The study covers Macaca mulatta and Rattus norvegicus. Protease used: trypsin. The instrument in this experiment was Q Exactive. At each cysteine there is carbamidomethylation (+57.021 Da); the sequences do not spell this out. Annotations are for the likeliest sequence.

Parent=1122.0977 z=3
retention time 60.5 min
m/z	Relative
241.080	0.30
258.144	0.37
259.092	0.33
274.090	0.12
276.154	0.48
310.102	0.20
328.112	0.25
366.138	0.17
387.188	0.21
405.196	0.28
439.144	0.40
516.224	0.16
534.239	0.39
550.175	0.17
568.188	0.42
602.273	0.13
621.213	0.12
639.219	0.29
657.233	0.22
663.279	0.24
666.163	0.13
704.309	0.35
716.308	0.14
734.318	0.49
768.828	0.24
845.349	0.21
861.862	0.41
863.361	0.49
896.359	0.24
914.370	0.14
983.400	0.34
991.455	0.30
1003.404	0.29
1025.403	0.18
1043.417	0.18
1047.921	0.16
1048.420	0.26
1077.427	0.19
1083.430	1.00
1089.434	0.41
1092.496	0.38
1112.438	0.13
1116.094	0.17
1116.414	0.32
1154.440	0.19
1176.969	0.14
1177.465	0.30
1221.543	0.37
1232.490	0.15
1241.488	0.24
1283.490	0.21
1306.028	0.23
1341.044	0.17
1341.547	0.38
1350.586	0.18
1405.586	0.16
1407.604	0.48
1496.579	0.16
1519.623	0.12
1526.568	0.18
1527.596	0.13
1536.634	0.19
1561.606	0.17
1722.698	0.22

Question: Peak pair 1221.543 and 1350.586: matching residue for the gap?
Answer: The distance between the peaks is 129.043, which fits the residue mass of glutamate (E), 129.043.

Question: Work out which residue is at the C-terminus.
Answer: K, lysine.

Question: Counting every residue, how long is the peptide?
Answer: Peptide length = 29 residues.

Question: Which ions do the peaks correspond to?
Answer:
ion	m/z
y(2) +EK	276.15
y(3) +E	405.20
y(4) +E	534.24
y(5) +E	663.28
y(6) +A	734.32
y(7) +E	863.36
y(8) +K	991.46
y(9) +T	1092.50
y(10) +E	1221.54
y(11) +E	1350.59
y(12) +G	1407.60
y(12)++	704.31
y(13) +E	1536.63
y(13)++	768.83
y(15) +GE	1722.70
y(15)++	861.86
y(18)++ +GGE	983.40
y(19)++ +E	1047.92
y(20)++ +E	1112.44
y(21)++ +E	1176.97
y(22)++ +E	1241.49
y(24)++ +AK	1341.04
y(25)++ +E	1405.59
b(2) +EE	259.09
y(2)-H2O	258.14
y(3)-H2O	387.19
y(4)-H2O	516.22
y(6)-H2O	716.31
y(7)-H2O	845.35
y(10)-H2O++	602.27
y(13)-NH3	1519.62
y(22)-H2O++	1232.49
b(2)-H2O	241.08
b(3)-H3PO4	328.11
b(5)-H2O	666.16
b(6)-H3PO4	657.23
b(8)-H3PO4	914.37
b(9)-H3PO4	1043.42
precursor-H3PO4+++	1089.43
precursor-H2O+++	1116.09
precursor-NH3+++	1116.41
y(19)++ iso1	1048.42
y(21)++ iso1	1177.47
y(24)++ iso1	1341.55

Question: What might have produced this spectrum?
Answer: EES[Phospho]EEAKEEEEGGEGEEGEETKEAEEEEK
Confidence: 99%

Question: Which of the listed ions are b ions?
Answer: b2.